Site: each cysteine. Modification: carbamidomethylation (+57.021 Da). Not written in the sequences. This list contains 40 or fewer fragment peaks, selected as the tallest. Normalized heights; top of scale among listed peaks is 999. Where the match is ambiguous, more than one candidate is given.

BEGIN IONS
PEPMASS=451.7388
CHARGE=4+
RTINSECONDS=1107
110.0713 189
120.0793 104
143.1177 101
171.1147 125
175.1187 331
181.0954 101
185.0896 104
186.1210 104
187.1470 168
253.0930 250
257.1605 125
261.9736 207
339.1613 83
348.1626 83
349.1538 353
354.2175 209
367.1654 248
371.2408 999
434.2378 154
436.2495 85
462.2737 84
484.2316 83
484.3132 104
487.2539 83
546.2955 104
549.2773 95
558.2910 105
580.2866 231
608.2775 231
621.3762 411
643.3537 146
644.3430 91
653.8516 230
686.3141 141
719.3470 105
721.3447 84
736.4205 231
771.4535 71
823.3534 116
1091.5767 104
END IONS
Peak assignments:
  175.1187 y1
  371.2408 y3
  186.1210 y3²⁺
  621.3762 y5
  736.4205 y6
  367.1654 b4
  257.1605 y2-NH3
  354.2175 y3-NH3
  1091.5767 y10-H2O
  546.2955 y10-H2O²⁺
  653.8516 y12-H2O²⁺
  349.1538 b4-H2O
  549.2773 b6-H2O
  253.0930 int DH
  110.0713 H immonium
Match: (-17.03)-QGPTISQGTSKDHIPVR
How sure: good
Could also be: none in contention
PTMs: cyclisation to pyroglutamate on the N-terminus | Mass error: -0.8 ppm | Bond coverage: 5 of 16 | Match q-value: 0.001 | From protein: Uncharacterized protein (U3KPB9) | Location: 301-317 | Taxon: Oryctolagus cuniculus | Neutral mass: 1802.926 Da | Order not fixed by the main ion series: Q1-T4, I5-K11, H13-I14, P15-V16

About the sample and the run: In terms of species, the sample is from Oryctolagus cuniculus. Sample details: strain: paternal line R; material: seminal plasma; extract: 1D SDS-PAGE gel slices, in-gel trypsin digest. The protease used was trypsin. Spectra were acquired on TripleTOF 5600.